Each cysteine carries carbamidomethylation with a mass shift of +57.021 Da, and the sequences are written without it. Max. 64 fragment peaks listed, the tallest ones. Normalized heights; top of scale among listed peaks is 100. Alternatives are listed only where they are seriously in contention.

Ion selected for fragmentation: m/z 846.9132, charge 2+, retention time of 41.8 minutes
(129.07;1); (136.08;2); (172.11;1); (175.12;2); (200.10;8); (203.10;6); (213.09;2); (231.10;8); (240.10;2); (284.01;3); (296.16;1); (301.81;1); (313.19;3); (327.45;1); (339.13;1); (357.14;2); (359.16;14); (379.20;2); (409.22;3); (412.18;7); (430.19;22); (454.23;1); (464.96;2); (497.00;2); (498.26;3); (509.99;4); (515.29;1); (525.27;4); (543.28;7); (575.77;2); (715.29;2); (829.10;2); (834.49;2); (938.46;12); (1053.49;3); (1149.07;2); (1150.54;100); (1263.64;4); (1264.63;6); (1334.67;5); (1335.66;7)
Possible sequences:
- TEQALPDSELAEYAR 99%
Modifications: none
Molecular formula: C72H113N19O28
Calculated monoisotopic mass: 1691.8002 Da
Mass error: +6.9 ppm
Explained intensity: 80%
Neutral mass: 1691.812 Da
Stretches of unproven order: T1-E2, S8-E12, Y13-A14
Ion assignments:
136.08 → Imm-Y
172.11 → QA-CO internal
175.12 → y1
200.10 → QA internal
203.10 → a2
213.09 → b2-H2O
231.10 → b2
313.19 → QAL internal
359.16 → b3
409.22 → y3
412.18 → b4-H2O
430.19 → b4
525.27 → b5-H2O
543.28 → b5
575.77 → y10(2+)
938.46 → y8
1053.49 → y9
1150.54 → y10
1334.67 → y12

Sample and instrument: Sample organism: Homo sapiens. Digested with trypsin. The method of fragmentation was HCD.